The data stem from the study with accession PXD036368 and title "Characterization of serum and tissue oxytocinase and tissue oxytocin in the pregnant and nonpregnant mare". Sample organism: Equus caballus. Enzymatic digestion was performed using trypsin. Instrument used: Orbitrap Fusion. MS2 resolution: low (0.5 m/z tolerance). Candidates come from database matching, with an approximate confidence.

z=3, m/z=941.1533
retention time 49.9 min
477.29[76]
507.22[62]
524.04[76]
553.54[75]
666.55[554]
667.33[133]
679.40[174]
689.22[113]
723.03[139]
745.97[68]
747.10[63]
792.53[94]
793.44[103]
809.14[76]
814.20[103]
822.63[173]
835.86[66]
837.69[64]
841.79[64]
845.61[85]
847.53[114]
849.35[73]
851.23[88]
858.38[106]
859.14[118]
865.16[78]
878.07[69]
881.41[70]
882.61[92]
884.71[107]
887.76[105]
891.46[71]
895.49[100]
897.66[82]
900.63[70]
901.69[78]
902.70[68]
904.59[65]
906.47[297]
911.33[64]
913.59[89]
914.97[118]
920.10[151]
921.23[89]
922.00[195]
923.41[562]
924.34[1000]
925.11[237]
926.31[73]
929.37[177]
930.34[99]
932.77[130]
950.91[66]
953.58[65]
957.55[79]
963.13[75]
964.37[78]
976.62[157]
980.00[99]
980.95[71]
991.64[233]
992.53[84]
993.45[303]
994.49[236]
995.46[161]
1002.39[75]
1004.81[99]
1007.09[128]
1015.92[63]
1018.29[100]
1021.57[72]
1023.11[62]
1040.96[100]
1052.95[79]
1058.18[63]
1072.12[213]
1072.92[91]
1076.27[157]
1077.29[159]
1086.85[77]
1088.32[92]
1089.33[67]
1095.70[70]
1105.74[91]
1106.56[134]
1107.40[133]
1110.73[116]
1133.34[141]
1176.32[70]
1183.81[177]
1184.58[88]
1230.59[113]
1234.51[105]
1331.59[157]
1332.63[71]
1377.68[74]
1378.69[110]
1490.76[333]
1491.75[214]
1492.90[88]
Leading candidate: VGDALTLAVGHLDDLPGALSNLSDLHAH
Estimated confidence: secure, 99%
Modifications: none | Elemental formula: C123H197N35O41 | Error: -0.9 ppm | Bonds covered: 14 of 27 | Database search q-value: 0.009 | Peptide ends: one end was not made by the enzyme | Residues whose order the peaks leave open: V1-L5, L7-A8, H11-D14, G17-A18, S23-D24, L25-H28
Fragment assignments:
477.29: y4
666.55: y13(2+)
679.40: y6
723.03: y14(2+)
745.97: b15(2+)
792.53: y7
858.38: b18(2+)
906.47: y8
914.97: b19(2+)
963.13: y18(2+)
991.64: y19(2+)
993.45: y9
994.49: y9 M+1
1040.96: y20(2+)
1072.12: b22(2+)
1106.56: y10
1133.34: y22(2+)
1183.81: y23(2+)
1234.51: y12
1331.59: y13
1332.63: y13 M+1
1377.68: b14
1490.76: b15
1491.75: b15 M+1